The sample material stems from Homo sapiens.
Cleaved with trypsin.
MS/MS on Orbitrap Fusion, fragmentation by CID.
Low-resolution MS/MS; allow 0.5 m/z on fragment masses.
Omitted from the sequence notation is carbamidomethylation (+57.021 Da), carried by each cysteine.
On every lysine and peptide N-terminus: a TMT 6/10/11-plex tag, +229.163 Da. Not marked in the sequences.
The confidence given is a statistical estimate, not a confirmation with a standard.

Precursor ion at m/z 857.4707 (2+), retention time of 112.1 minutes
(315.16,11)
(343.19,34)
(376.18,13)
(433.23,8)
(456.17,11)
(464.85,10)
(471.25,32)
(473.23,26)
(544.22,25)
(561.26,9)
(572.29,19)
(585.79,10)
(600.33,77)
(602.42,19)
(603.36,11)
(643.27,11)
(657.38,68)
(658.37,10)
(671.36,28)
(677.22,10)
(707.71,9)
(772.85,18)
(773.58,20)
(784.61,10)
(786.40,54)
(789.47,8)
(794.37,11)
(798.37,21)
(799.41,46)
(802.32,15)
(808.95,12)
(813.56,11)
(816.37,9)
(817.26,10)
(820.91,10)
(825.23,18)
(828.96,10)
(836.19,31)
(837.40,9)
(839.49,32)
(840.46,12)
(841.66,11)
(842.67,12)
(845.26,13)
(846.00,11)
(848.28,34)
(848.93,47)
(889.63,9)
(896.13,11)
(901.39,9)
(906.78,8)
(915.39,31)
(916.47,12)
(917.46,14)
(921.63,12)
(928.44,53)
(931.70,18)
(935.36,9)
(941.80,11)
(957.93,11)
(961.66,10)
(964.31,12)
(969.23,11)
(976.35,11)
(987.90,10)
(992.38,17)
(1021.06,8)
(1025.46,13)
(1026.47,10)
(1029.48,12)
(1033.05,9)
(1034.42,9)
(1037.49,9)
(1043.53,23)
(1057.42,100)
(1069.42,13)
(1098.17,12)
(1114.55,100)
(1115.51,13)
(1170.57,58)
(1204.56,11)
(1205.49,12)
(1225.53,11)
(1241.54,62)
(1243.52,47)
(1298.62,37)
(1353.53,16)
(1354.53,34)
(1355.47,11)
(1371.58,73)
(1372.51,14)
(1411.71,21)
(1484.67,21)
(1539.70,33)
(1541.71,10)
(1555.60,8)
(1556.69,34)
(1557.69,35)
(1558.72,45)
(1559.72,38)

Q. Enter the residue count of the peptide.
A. A total of 13 residues.

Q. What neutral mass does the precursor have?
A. That works out to 1712.927 Da: (m/z − 1.00728) × 2.

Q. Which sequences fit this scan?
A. LQEAQEELAGLQR, 0.99

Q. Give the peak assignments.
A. 473.23 y4; 544.22 y5; 657.38 y6; 786.40 y7; 915.39 y8; 1043.53 y9; 1114.55 y10; 1243.52 y11; 1371.58 y12; 343.19 b1; 471.25 b2; 600.33 b3; 671.36 b4; 799.41 b5; 928.44 b6; 1057.42 b7; 1170.57 b8; 1241.54 b9; 1298.62 b10; 1411.71 b11; 1539.70 b12; 456.17 y4-NH3; 1025.46 y9-H2O; 1225.53 y11-H2O; 315.16 a1; 572.29 a3; 643.27 a4; 848.28 parent-H2O++; 658.37 y6 M+1; 916.47 y8 M+1; 1115.51 y10 M+1; 1372.51 y12 M+1

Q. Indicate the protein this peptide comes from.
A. CAP-Gly domain-containing linker protein 2 (CLIP2, Q9UDT6), residues 689 to 701.